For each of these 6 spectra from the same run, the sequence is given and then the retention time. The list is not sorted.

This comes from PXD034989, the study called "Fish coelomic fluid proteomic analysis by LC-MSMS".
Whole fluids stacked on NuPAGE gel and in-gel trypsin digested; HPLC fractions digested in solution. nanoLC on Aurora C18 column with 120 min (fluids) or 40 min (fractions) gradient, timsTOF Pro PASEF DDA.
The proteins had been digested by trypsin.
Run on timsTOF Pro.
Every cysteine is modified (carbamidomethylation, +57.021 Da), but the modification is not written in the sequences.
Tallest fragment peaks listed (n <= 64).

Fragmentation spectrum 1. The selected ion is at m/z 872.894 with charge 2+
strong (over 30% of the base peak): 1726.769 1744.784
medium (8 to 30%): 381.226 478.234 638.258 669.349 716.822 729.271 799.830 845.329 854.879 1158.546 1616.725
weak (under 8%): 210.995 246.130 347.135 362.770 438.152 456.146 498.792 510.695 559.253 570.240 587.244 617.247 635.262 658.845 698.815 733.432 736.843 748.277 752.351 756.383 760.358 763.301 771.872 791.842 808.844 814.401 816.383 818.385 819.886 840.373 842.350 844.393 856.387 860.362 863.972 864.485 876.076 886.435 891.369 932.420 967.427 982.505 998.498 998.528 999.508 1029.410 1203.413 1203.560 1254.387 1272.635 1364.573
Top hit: EPSCLCIESCKPHK
Estimated probability: 0.99
Alternative assignments: n/a
Fragment matches: 381.226 [y3]; 456.146 [b4-H2O]; 559.253 [a5]; 587.244 [b5]; 669.349 [y5]; 729.271 [b6-H2O]; 756.383 [y6]; 799.830 [b13^2]; 842.350 [b7-H2O]; 860.362 [b7]; 998.498 [y8]; 1158.546 [y9]; 1364.573 [b11]; 1744.784 [precursor]
Eluted at 19.7 min

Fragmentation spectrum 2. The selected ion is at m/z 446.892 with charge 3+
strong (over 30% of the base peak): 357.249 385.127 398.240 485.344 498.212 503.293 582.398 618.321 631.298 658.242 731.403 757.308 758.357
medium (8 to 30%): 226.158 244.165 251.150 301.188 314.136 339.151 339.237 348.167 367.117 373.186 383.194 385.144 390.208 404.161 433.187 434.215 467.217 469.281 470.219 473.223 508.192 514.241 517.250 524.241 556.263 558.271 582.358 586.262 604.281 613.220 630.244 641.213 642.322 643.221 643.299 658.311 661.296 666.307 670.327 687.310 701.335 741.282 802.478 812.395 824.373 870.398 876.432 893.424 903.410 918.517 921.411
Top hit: CSHLCVLAPGPK
Estimated probability: 0.99
Alternative assignments: n/a
Fragment matches: 244.165 [y2]; 301.188 [y3]; 367.117 [b3-H2O]; 385.127 [b3]; 398.240 [y4]; 469.281 [y5]; 470.219 [a4]; 498.212 [b4]; 582.358 [y6]; 630.244 [a5]; 658.242 [b5]; 757.308 [b6]; 870.398 [b7]
Eluted at 27.4 min

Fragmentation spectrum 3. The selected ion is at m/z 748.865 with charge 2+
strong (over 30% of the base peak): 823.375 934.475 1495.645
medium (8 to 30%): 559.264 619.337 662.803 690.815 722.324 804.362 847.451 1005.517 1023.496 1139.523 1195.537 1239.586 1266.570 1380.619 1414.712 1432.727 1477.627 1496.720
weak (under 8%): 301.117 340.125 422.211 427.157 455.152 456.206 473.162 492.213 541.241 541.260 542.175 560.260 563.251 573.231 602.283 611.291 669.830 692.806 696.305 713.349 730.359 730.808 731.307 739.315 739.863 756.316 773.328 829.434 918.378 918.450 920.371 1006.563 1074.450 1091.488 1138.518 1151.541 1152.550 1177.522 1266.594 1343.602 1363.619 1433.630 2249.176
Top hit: ASVSM[Oxidation]ASVEGTQSVK
Estimated probability: 0.99
Alternative assignments: n/a
Fragment matches: 492.213 [b5]; 563.251 [b6]; 611.291 [y12-H2O^2]; 619.337 [y6]; 669.830 [y13^2]; 713.349 [y14^2]; 730.359 [y7-H2O]; 739.863 [precursor-H2O^2]; 829.434 [y8-H2O]; 847.451 [y8]; 934.475 [y9]; 1005.517 [y10]; 1152.550 [y11]; 1239.586 [y12]; 1496.720 [precursor]
Probably mixed in: DGGAGDSLTYHSGMK [z=2] - 473.162 [b6]; 559.264 [y5]; 722.324 [y6]; 823.375 [y7]; 1023.496 [y9]; 1074.450 [b11]; 1138.518 [y10]; 1195.537 [y11]; 1266.570 [y12]; 1380.619 [y14]
Eluted at 22.3 min

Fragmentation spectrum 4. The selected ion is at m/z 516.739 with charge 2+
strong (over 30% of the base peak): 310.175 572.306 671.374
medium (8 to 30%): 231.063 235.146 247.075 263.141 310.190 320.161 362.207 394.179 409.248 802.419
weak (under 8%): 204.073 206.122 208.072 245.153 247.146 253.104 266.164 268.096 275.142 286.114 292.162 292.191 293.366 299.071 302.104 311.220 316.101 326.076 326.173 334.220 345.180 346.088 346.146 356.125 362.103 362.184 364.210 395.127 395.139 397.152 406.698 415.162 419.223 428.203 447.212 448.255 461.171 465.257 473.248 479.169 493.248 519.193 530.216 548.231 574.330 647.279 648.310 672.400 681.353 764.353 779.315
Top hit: DDMVYVYK
Estimated probability: 0.99
Alternative assignments: n/a
Fragment matches: 231.063 [b2]; 235.146 [internal-VY-CO]; 247.075 [internal-DM]; 263.141 [internal-VY]; 310.175 [y2]; 346.146 [internal-DMV]; 362.103 [b3]; 362.207 [internal-VYV]; 394.179 [internal-MVY]; 409.248 [y3]; 461.171 [b4]; 493.248 [internal-MVYV]; 572.306 [y4]; 671.374 [y5]; 802.419 [y6]
Eluted at 41.3 min

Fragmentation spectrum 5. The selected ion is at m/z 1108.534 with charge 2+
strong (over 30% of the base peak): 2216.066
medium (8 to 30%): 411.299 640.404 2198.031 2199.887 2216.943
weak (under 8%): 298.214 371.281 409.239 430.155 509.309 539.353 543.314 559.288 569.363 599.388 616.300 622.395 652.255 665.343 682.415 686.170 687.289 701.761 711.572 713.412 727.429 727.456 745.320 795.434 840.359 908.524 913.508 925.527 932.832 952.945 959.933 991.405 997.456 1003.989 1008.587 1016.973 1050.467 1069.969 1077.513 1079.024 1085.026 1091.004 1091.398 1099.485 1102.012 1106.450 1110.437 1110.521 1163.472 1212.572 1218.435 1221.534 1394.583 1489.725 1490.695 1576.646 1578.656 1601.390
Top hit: ALILQTSPTQGDTCNGPATDR
Estimated probability: 0.99
Alternative assignments: n/a
Fragment matches: 298.214 [b3]; 411.299 [b4]; 539.353 [b5]; 559.288 [y5]; 616.300 [y6]; 622.395 [b6-H2O]; 640.404 [b6]; 727.429 [b7]; 745.320 [y14^2]; 908.524 [b9-NH3]; 925.527 [b9]; 959.933 [y18^2]; 1106.450 [y10]; 1163.472 [y11]; 1576.646 [y15]; 2216.066 [precursor]
Eluted at 47.8 min

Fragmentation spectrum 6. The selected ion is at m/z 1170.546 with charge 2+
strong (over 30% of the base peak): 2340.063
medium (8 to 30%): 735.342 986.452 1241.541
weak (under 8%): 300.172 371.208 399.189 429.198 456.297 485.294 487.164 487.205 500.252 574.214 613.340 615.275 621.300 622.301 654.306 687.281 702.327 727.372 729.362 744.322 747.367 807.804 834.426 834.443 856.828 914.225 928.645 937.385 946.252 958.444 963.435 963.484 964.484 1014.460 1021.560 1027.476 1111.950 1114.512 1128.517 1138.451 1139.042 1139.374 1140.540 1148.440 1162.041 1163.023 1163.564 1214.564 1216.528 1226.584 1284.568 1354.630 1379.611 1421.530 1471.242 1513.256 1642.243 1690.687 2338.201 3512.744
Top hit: LWAIEDEEIDYEVNDALM[Oxidation]R
Estimated probability: 0.98
Alternative assignments: n/a
Fragment matches: 300.172 [b2]; 371.208 [b3]; 429.198 [internal-AIED]; 487.205 [internal-IEDE]; 500.252 [internal-WAIE]; 613.340 [b5]; 621.300 [y5]; 735.342 [y6]; 834.426 [y7]; 986.452 [b8]; 1162.041 [precursor-NH3^2]; 1214.564 [b10]; 1241.541 [y10]; 1354.630 [y11]; 2340.063 [precursor]
Eluted at 87.2 min